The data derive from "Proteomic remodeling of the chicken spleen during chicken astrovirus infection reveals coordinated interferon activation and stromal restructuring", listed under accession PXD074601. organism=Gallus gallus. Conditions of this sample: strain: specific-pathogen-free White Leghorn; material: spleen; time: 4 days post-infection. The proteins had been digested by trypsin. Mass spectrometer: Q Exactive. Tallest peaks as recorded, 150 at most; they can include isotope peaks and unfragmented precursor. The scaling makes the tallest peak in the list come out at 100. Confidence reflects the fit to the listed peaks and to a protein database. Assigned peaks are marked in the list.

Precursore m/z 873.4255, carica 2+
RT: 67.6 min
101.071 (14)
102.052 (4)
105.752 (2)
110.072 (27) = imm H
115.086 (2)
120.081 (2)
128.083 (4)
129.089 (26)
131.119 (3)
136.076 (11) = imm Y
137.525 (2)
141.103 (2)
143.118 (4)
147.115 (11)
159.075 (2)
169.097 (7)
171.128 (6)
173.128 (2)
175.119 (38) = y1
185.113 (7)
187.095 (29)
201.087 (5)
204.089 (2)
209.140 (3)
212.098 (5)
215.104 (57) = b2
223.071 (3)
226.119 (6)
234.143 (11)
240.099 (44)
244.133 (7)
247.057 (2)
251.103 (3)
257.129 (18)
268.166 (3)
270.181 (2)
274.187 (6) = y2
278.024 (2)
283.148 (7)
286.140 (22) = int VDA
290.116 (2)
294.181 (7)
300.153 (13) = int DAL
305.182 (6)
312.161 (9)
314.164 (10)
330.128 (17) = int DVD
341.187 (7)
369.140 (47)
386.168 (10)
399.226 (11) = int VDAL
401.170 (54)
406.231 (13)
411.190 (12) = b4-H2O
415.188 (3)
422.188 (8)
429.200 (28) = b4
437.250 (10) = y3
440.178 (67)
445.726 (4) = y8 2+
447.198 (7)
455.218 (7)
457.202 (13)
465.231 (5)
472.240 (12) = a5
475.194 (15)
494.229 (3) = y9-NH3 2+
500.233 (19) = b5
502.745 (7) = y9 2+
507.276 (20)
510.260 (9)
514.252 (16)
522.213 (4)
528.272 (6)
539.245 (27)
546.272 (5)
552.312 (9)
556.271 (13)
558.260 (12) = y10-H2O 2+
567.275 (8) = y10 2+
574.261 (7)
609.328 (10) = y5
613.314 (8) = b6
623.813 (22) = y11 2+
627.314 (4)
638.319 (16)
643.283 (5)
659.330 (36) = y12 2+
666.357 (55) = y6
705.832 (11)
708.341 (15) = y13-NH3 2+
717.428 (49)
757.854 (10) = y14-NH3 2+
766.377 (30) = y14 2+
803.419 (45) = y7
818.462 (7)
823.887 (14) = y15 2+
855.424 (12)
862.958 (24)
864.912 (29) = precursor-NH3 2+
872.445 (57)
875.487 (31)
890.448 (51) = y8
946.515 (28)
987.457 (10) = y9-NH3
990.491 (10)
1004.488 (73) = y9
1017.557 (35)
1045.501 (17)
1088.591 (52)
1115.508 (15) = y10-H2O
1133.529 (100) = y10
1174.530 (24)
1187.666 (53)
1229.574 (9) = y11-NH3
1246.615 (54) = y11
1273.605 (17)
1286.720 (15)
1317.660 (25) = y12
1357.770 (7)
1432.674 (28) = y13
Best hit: VDVDALENSHGATYVR
Conf.: 0.99
Mods: none | Formula: C74H116N22O27 | Matched intensity: 46% | Bonds covered: 14 of 15 | Stretches of unproven order: A12-T13
Looks chimeric with: QQEAVVAAAGTPLTTASK (2+), giving 234.14 [y2]; 305.18 [y3]; 386.17 [b3]; 406.23 [y4]; 457.20 [b4]; 507.28 [y5]; 556.27 [b5]; 818.46 [y8]; 875.49 [y9]; 946.52 [y10]; 1017.56 [y11]; 1088.59 [y12]; 1187.67 [y13]; 1357.77 [y15]